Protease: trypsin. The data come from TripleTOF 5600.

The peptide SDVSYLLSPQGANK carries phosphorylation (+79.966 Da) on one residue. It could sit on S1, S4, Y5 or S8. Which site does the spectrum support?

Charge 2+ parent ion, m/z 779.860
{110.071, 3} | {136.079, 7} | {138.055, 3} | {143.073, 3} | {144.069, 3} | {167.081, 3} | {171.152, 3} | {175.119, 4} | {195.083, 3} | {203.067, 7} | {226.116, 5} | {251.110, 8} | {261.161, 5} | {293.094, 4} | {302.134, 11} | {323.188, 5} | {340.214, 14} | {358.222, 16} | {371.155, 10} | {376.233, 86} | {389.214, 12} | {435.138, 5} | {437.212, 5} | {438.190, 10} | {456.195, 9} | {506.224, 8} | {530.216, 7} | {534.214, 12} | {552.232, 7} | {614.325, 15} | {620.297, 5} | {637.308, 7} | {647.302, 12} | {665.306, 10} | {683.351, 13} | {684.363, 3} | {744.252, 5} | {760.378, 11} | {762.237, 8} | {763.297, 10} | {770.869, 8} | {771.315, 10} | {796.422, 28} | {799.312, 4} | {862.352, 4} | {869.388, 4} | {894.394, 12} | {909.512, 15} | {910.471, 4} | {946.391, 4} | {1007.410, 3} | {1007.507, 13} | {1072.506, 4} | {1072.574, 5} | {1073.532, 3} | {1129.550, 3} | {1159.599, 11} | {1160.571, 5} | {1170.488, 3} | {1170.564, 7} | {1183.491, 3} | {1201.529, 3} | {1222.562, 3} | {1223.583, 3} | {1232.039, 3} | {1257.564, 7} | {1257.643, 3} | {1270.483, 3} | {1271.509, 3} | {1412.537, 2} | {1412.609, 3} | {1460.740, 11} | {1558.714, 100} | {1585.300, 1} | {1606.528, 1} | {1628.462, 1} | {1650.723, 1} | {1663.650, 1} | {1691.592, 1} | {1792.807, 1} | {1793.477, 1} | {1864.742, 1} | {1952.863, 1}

The modified site is S8, giving SDVSYLLS(ph)PQGANK. S8 fits b6 at 665.306, y8 at 894.394 and y9 at 1007.507; the alternative, Y5, fails to. The signal assigned to b6 at 665.306, y8 at 894.394 and y9 at 1007.507 is compatible with S8 and not with S4. When tested against b3 at 302.134, y8 at 894.394 and y9 at 1007.507, the placement at S8 holds and the placement at S1 does not.

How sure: confident, 99%
Ions assigned: [(203.067, "b2"), (302.134, "b3"), (371.155, "b4-H2O"), (389.214, "y4"), (534.214, "b5-H2O"), (552.232, "b5"), (614.325, "y6"), (620.297, "y11-H2O++"), (647.302, "b6-H2O"), (665.306, "b6"), (683.351, "y7-H3PO4"), (760.378, "b7-H2O"), (770.869, "parent-H2O++"), (796.422, "y8-H3PO4"), (894.394, "y8"), (909.512, "y9-H3PO4"), (1007.507, "y9"), (1072.574, "y10-H3PO4"), (1129.550, "b11-H3PO4"), (1159.599, "y11-H3PO4"), (1170.488, "b10"), (1170.564, "y10"), (1257.564, "y11"), (1412.609, "b13"), (1558.714, "parent")]